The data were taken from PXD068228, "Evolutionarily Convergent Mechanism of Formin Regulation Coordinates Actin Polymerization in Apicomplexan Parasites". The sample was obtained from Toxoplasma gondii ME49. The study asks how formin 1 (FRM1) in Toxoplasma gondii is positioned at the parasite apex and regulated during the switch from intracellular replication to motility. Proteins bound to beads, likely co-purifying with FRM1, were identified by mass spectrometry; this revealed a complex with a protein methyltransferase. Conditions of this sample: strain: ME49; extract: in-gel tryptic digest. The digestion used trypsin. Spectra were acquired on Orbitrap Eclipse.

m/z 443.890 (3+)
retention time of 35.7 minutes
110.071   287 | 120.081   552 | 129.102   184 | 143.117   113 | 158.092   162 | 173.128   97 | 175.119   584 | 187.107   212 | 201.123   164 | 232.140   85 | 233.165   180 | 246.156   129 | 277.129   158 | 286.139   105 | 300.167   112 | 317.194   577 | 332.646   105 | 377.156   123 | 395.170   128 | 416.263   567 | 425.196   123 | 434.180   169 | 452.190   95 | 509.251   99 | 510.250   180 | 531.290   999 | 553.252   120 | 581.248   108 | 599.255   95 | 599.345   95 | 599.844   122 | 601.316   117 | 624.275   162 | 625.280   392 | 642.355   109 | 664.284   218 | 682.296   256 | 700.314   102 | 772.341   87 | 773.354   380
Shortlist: {"EQHGFTVDVAAR": "99%"}
Intensity explained: 61%
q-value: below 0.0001
Protein: VTC domain-containing protein (TGME49_299080, S8GSS4)
Location: 225-236
Precursor neutral mass: 1328.648 Da
Matched peaks: 175.119 = y1, 246.156 = y2, 317.194 = y3, 416.263 = y4, 531.290 = y5, 395.170 = b3, 452.190 = b4, 599.255 = b5, 158.092 = y1-NH3, 300.167 = y3-NH3, 377.156 = b3-H2O, 434.180 = b4-H2O, 581.248 = b5-H2O, 682.296 = b6-H2O, 173.128 = int. TV-CO, 201.123 = int. TV, 286.139 = int. DVA, 110.071 = immonium H, 120.081 = immonium F